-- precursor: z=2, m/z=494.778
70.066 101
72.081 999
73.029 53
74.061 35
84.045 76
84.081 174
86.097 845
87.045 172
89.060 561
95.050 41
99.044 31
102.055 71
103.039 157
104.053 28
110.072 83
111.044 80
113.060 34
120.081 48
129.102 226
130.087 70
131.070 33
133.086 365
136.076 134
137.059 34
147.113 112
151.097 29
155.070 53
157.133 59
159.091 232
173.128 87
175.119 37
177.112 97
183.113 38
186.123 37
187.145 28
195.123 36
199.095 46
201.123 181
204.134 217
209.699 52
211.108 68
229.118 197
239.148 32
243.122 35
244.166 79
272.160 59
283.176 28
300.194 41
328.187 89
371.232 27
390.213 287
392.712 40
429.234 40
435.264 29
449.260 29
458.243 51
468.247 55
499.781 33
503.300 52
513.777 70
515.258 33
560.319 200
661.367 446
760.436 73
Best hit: [Formyl]-SLVTGLWGK - 75% / S[Formyl]LVTGLWGK - 10%
Assignments, assuming the first:
mz,ion
72.081,immonium V
74.061,immonium T
84.081,immonium K-NH3
86.097,immonium L/I
129.102,y1-H2O
130.087,y1-NH3
147.113,y1
159.091,immonium W
186.123,y2-H2O
201.123,a2
204.134,y2
211.108,b2-H2O
229.118,b2
272.160,internal TGL
300.194,a3
328.187,b3
371.232,internal LVTG
390.213,y3
429.234,b4
458.243,internal TGLW
468.247,b5-H2O
503.300,y4
560.319,y5
661.367,y6
760.436,y7

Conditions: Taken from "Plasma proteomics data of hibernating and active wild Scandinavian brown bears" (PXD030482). The sample is from Ursus arctos arctos. Conditions of this sample: material: blood plasma (EDTA); extract: 50K MWCO filter permeate. Cleaved with trypsin. Instrument = Q Exactive HF; fragmentation = HCD.